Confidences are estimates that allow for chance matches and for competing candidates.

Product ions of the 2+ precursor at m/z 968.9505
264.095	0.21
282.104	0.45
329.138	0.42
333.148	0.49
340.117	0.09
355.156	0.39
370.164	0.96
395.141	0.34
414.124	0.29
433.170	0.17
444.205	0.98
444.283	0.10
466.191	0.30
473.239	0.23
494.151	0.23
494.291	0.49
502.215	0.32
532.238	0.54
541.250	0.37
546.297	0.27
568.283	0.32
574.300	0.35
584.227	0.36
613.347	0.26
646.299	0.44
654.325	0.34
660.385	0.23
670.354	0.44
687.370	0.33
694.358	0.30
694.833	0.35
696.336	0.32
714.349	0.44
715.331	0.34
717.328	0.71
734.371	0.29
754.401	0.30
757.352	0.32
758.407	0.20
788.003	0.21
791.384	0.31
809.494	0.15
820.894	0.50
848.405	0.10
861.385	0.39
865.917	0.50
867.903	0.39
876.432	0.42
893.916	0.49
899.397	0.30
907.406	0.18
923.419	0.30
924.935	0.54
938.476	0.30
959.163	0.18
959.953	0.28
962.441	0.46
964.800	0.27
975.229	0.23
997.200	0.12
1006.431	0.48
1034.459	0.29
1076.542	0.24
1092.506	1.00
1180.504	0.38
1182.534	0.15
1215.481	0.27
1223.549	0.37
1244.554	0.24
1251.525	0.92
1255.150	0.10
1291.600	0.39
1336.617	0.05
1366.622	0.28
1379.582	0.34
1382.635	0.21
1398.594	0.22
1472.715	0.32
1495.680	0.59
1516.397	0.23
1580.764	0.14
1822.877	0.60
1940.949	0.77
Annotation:
494.291,y4
654.325,y5 +C[Carbamidomethyl]
791.384,y6 +H
1092.506,y9 +SVD
1223.549,y10 +M
1336.617,y11 +L
1580.764,y13 +PF
714.349,b7
282.104,b3-H2O
696.336,b7-H2O
959.953,p-H2O 2+
Potential peptides:
* DPSGPFLMSVDHC[Carbamidomethyl]FSIK (probable, 90%)
Modifications: carbamidomethylation on C13; Calculated monoisotopic mass: 1935.8859 Da; Mass error: +0.3 ppm; Explained intensity: 14%; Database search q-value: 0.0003; Observed mass: 1935.886 Da

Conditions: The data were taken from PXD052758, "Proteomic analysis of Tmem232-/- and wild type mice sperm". Sample organism: Mus musculus. The sample: material: sperm from caudal epididymis; time: 8 weeks old; multiplexed genotypes: Tmem232 knockout and wild type. Proteins were proteolysed with trypsin. Mass spectrometer: timsTOF Pro. The software merged each recognised isotope cluster into one peak at charge 1.